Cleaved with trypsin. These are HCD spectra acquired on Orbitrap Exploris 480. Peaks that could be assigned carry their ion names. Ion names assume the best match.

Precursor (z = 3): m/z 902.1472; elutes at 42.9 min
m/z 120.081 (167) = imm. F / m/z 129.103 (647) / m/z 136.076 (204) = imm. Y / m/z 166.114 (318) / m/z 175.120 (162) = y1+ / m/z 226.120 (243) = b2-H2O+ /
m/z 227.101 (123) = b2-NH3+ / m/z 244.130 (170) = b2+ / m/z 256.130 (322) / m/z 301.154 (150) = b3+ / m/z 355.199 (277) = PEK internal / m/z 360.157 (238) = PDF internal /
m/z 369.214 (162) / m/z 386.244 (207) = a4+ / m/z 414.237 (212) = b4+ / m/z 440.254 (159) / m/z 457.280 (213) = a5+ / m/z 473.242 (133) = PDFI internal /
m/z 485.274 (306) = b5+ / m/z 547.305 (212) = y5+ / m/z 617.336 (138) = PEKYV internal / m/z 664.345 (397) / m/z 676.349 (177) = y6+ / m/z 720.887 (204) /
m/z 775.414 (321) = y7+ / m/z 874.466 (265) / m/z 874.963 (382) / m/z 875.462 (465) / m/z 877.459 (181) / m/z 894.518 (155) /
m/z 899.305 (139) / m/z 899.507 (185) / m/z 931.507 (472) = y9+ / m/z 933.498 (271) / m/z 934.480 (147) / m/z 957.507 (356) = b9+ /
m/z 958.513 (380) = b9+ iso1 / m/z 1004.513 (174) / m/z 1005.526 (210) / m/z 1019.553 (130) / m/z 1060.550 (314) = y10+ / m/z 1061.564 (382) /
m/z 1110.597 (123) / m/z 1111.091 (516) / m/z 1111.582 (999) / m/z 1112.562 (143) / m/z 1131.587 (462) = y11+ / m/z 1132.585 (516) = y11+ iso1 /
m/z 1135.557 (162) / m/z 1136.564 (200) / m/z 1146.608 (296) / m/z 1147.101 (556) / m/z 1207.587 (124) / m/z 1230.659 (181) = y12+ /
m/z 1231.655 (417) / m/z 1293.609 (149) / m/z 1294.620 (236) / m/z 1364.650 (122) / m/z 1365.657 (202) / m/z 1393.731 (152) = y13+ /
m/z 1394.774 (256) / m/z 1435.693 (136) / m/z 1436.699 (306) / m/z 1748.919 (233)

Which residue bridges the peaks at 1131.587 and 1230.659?
A residue mass of 99.068, that of valine (V), matches the observed gap of 99.072.

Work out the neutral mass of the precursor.
2703.420 Da, i.e. (m/z − 1.00728) × 3.

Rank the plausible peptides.
DKGIAPDFIPEKYVAEGVVEGMLAR
Assignment confidence: very high, 99%
Looks chimeric with: SPAIAASAMATVDELSGGR, charge 2, m/z 902.46; its peaks: 256.130 b3+ | 369.214 b4+ | 440.254 b5+ | 1293.609 y13+ | 1364.650 y14+ | 1435.693 y15+